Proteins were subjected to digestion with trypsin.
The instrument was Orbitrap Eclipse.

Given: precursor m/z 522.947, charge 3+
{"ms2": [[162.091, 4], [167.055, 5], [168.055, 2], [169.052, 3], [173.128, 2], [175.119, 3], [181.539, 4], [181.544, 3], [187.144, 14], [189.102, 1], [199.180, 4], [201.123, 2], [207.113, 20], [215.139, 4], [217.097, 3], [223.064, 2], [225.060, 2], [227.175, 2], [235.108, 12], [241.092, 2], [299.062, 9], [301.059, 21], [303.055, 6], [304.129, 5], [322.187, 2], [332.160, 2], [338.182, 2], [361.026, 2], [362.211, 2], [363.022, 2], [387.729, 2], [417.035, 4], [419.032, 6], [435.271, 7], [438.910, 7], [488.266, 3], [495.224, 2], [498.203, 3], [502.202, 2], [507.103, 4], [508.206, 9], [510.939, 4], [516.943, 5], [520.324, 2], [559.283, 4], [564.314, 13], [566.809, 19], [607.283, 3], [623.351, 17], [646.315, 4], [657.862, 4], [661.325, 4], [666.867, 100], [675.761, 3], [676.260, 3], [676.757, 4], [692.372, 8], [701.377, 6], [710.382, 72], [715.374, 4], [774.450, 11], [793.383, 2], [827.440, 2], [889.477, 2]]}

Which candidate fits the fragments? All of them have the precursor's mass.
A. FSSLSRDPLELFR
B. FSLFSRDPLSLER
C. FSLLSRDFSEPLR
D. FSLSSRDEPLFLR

A fits best. Matching b and y ions: 13 for A, 4 for B, 4 for C and 10 for D.

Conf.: confident
Fragment assignments:
- int(SL-CO), 173.128
- y1, 175.119
- int(SL), 201.123
- a2, 207.113
- b2-H2O, 217.097
- b2, 235.108
- b3-H2O, 304.129
- y2, 322.187
- y6^2, 387.729
- y3, 435.271
- precursor-H2O^3, 516.943
- y4, 564.314
- y9^2, 566.809
- y10^2, 623.351
- y11-H2O^2, 657.862
- b6-NH3, 661.325
- y11^2, 666.867
- y12-H2O^2, 701.377
- y12^2, 710.382
- y6, 774.450
- b7, 793.383
- y7, 889.477